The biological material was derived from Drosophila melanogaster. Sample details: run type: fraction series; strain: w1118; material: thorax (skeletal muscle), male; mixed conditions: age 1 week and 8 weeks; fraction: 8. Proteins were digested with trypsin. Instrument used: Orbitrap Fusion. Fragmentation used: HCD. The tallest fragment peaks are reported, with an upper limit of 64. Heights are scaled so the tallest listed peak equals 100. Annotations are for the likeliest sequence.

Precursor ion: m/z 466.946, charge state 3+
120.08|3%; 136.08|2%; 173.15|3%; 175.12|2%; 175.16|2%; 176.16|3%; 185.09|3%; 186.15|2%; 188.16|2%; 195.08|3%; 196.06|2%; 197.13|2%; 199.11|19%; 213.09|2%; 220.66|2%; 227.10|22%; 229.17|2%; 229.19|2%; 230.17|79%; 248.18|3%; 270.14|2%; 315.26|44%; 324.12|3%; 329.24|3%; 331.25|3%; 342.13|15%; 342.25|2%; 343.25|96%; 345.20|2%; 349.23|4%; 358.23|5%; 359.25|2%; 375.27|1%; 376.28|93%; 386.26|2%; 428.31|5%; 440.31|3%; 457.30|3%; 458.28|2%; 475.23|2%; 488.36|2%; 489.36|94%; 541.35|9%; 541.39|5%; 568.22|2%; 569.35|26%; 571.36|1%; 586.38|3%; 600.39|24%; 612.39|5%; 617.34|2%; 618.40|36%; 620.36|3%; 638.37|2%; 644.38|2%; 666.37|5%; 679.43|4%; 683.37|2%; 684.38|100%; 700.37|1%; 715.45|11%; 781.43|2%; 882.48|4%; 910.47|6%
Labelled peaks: y1 = 376.28, y2 = 489.36, y3 = 618.40, y4 = 715.45, y4++ = 358.23, b1 = 343.25, b2 = 440.31, b3 = 569.35, b4 = 684.38, b5 = 781.43, b6 = 910.47, y1-NH3 = 359.25, y3-H2O = 600.39, y4-H2O++ = 349.23, b4-H2O = 666.37, a1 = 315.26, a3 = 541.35, a6 = 882.48, int(DP-CO) = 185.09, int(PE-CO) = 199.11, int(DP) = 213.09, int(PE) = 227.10, int(PED-H2O) = 324.12, int(PED) = 342.13, int(PEDPE) = 568.22, tag ion = 230.17
Best candidate: [TMT6plex]-IPEDPELK[TMT6plex] (confidence 99%)
Mods: a TMT 6/10/11-plex tag on the N-terminus and a TMT 6/10/11-plex tag on K8; Elemental formula: C58[13C]8H109N11[15N]2O19; Theoretical neutral mass: 1397.8172 Da; Explained intensity: 89%; Bond coverage: 7 of 7; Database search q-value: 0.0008; Residues whose order the peaks leave open: none